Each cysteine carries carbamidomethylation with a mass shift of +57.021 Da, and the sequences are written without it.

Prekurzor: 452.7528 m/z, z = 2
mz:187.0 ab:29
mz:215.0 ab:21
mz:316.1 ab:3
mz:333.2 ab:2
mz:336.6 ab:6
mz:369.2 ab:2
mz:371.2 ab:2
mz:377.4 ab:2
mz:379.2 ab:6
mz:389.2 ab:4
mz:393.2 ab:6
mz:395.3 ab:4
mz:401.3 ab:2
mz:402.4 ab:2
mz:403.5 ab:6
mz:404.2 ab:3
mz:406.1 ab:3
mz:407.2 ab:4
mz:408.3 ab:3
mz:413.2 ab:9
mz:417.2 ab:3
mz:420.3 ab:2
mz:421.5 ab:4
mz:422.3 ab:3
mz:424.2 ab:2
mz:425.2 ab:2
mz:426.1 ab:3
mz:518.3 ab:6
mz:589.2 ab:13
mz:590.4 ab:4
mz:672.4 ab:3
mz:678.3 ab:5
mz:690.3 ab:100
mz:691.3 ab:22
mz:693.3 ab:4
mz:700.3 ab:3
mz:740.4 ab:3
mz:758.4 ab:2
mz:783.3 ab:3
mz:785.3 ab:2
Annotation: 187.0: a2+ | 215.0: b2+ | 316.1: b3+ | 369.2: b4-H2O+ | 371.2: y3-H2O+ | 389.2: y3+ | 518.3: y4+ | 589.2: y5+ | 590.4: y5+ M+1 | 690.3: y6+ | 691.3: y6+ M+1 | 740.4: b7-H2O+ | 758.4: b7+ | 785.3: y7-H2O+
Top hit: TLTAELEK (prob. 0.99)
Mass error: -0.3 ppm; Bonds covered: 5 of 7; Precursor neutral mass: 903.491 Da; Residues whose order the peaks leave open: T1-L2, L6-E7

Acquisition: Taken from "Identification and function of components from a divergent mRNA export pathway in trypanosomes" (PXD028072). Species sampled: Trypanosoma cruzi Dm28c. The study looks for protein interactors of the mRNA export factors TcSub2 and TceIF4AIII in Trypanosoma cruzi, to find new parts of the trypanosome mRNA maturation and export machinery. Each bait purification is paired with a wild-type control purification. Affinity-purified proteins were run into 4–12% NuPAGE gel, silver-stained, excised and digested in-gel with trypsin; peptides were analysed by nano LC-MS/MS on C18 with an Orbitrap (data-dependent CID). Conditions of this sample: strain: Dm28c; genotype: wild type. Enzyme: trypsin. The experiment used LTQ Orbitrap XL ETD as its mass spectrometer. Fragment masses are of low resolution, good to about 0.5 m/z.